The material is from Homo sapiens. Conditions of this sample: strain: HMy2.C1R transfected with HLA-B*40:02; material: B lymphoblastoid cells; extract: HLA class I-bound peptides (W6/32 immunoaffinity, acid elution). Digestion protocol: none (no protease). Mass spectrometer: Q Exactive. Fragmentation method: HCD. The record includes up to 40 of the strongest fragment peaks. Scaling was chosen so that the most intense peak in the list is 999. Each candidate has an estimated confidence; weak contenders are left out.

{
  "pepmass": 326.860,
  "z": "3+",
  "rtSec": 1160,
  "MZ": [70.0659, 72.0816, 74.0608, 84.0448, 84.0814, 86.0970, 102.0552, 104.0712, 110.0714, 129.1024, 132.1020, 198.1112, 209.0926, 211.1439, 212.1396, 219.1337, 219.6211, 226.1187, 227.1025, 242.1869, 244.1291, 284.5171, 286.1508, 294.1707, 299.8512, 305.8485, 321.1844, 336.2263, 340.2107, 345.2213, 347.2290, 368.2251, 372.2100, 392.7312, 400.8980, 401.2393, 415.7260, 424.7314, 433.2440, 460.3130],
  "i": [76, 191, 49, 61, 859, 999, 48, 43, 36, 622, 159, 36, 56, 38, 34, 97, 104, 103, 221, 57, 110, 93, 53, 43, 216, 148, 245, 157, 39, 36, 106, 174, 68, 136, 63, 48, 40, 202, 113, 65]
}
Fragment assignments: immonium L/I (86.10); immonium K-17 (84.08); p-17^3 (321.18); b2-17 (227.10); y6^2 (368.23); y1 (132.10); y6-64^2 (336.23); b2 (244.13); y3 (347.23); b2-18 (226.12); y2 (219.13); b6-17^2 (372.21); y4 (460.31); b7-17^2 (415.73)
Top hit: KDM(+15.99)KIKSL (99%)
Mods: oxidation on M3
Bonds covered: 5 of 7
Taxon: Homo sapiens
Residues the ladder does not order: K1-D2, M3-K4